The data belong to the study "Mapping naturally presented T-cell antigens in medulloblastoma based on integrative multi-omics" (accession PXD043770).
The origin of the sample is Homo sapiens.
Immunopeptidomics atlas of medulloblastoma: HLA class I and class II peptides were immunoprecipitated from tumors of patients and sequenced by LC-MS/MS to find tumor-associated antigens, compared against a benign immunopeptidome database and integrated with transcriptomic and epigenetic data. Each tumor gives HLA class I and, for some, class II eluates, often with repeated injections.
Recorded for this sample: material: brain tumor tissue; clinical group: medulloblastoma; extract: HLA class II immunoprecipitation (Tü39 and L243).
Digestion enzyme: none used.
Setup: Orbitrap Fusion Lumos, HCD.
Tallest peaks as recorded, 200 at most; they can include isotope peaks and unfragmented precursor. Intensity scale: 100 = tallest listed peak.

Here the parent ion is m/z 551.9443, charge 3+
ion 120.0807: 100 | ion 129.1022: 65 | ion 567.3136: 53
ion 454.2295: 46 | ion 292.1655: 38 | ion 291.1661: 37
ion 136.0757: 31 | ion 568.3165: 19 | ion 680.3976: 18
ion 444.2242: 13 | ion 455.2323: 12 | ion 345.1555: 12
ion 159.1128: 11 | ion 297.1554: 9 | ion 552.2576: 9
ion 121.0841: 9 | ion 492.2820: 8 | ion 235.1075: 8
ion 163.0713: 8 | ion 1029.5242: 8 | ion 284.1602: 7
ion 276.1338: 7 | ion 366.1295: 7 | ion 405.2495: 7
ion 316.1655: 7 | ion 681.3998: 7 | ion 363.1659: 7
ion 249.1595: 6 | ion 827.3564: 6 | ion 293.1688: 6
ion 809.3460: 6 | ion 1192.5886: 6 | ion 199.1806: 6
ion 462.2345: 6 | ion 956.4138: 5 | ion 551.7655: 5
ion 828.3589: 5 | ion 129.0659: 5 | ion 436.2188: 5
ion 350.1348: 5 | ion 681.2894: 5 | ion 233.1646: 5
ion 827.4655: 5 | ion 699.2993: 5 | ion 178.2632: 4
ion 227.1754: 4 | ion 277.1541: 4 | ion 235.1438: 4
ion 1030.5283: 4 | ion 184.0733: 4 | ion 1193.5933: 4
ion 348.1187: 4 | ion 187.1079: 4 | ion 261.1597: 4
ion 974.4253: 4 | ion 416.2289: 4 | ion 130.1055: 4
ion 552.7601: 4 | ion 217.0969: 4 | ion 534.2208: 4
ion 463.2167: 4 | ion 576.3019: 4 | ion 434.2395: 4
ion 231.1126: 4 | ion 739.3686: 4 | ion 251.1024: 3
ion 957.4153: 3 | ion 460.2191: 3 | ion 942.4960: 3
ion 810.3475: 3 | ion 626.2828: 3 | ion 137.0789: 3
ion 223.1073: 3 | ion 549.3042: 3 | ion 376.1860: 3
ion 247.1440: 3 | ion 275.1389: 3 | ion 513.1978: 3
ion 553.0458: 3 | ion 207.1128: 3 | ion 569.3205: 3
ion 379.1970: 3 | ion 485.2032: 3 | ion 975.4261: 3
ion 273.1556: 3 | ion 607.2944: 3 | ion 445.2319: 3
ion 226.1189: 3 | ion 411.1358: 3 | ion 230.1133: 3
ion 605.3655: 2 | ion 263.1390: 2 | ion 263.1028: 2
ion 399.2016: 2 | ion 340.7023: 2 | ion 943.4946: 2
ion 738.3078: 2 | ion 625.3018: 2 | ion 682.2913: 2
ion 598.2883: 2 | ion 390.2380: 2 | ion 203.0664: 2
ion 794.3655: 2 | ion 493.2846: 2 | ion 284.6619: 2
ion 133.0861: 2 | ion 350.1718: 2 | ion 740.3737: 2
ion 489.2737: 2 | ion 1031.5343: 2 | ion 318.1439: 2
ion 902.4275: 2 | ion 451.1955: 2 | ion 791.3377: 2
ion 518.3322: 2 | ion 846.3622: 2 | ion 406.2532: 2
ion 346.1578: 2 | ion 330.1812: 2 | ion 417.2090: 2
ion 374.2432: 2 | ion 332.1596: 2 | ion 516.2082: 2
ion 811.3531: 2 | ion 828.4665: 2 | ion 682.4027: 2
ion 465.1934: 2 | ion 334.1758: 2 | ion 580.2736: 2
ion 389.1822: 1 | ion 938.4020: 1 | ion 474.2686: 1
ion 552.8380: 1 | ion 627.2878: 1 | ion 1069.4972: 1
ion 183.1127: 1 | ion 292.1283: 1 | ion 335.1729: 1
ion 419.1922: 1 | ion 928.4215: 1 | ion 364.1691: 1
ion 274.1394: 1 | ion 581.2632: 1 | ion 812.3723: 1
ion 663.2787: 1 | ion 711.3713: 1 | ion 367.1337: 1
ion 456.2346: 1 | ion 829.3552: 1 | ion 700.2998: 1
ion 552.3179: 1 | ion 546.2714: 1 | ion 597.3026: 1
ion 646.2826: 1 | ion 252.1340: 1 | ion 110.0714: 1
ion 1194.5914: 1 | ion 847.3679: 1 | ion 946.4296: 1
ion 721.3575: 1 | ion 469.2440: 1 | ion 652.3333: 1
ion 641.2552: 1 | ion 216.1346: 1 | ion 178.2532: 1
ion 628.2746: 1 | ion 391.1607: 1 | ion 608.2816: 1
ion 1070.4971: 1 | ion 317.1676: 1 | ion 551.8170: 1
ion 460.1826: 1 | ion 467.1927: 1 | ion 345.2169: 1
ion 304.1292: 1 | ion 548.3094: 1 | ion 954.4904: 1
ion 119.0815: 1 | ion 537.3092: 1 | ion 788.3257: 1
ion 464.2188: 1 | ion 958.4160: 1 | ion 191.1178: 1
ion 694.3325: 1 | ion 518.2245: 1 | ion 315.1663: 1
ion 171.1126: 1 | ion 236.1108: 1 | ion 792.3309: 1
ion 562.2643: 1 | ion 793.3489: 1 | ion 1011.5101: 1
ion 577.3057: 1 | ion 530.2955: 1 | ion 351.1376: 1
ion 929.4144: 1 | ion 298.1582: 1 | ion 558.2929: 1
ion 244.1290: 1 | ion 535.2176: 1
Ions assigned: 120.0807 -> imm. F; 567.3136 -> y5+; 454.2295 -> y4+; 292.1655 -> internal YK; 291.1661 -> y3+; 136.0757 -> imm. Y; 568.3165 -> y5+ 13C; 680.3976 -> y6+; 444.2242 -> b5-H2O+; 455.2323 -> y4+ 13C; 345.1555 -> b4-H2O+; 159.1128 -> internal SV-CO; 121.0841 -> imm. F 13C; 492.2820 -> internal LYKS; 235.1075 -> internal FS; 163.0713 -> y2+; 1029.5242 -> y9+; 284.1602 -> y5++; 276.1338 -> b3+; 366.1295 -> internal YSD; 405.2495 -> internal LYK; 316.1655 -> internal FSV-H2O; 681.3998 -> y6+ 13C; 363.1659 -> b4+; 249.1595 -> internal LY-CO; 827.3564 -> b8+; 293.1688 -> internal YK 13C; 809.3460 -> b8-H2O+; 1192.5886 -> y10+; 199.1806 -> internal LL-CO; 462.2345 -> b5+; 956.4138 -> b9-H2O+; 828.3589 -> b8+ 13C; 129.0659 -> b2+; 436.2188 -> y4-H2O+; 350.1348 -> internal SDF; 233.1646 -> internal FL-CO; 827.4655 -> y7+; 227.1754 -> internal LL; 277.1541 -> internal LY; 235.1438 -> internal VY-CO; 1030.5283 -> y9+ 13C; 1193.5933 -> y10+ 13C; 348.1187 -> internal YSD-H2O; 187.1079 -> internal SV; 261.1597 -> internal FL; 974.4253 -> b9+; 217.0969 -> internal FS-H2O; 463.2167 -> internal SDFL; 434.2395 -> a5+; 251.1024 -> internal YS; 957.4153 -> b9-H2O+ 13C; 942.4960 -> y8+; 810.3475 -> b8-H2O+ 13C; 137.0789 -> imm. Y 13C; 223.1073 -> internal YS-CO; 549.3042 -> y5-H2O+; 376.1860 -> internal DFL; 513.1978 -> internal YSDF; 207.1128 -> internal FS-CO; 569.3205 -> y5+ 13C2; 379.1970 -> internal YKS; 975.4261 -> b9+ 13C; 273.1556 -> y3-H2O+; 445.2319 -> b5-H2O+ 13C; 263.1390 -> internal VY; 263.1028 -> internal DF; 340.7023 -> y6++; 943.4946 -> y8+ 13C; 625.3018 -> b6+; 390.2380 -> internal LLY; 203.0664 -> internal SD; 493.2846 -> internal LYKS 13C; 284.6619 -> y5++ 13C; 350.1718 -> internal SVY; 489.2737 -> internal DFLL; 1031.5343 -> y9+ 13C2; 518.3322 -> internal LLYK; 406.2532 -> internal LYK 13C; 346.1578 -> b4-H2O+ 13C; 374.2432 -> internal FLL; 332.1596 -> internal SVY-H2O; 811.3531 -> b8-H2O+ 13C2; 828.4665 -> y7+ 13C; 682.4027 -> y6+ 13C2; 334.1758 -> internal FSV; 1069.4972 -> b10-H2O+; 335.1729 -> a4+; 364.1691 -> b4+ 13C; 274.1394 -> y3-NH3+; 367.1337 -> internal YSD 13C; 456.2346 -> y4+ 13C2; 829.3552 -> b8+ 13C2; 546.2714 -> p-NH3+++; 597.3026 -> a6+; 1194.5914 -> y10+ 13C2; 946.4296 -> a9+; 216.1346 -> internal KS; 1070.4971 -> b10-H2O+ 13C; 317.1676 -> internal FSV-H2O 13C; 537.3092 -> internal FLLY; 464.2188 -> internal SDFL 13C; 958.4160 -> b9-H2O+ 13C2; 236.1108 -> internal FS 13C; 1011.5101 -> y9-H2O+; 351.1376 -> internal SDF 13C
Peptide: GAFSVYSDFLLYKSG (0.99)
Elemental formula: C79H112N16O23 | Mass error: +1.5 ppm | Source protein: Cathepsin B (CTSB, P07858) | Position in protein: 251-265 | Organism: Homo sapiens | Neutral mass: 1652.811 Da | Stretches of unproven order: G1-A2, S14-G15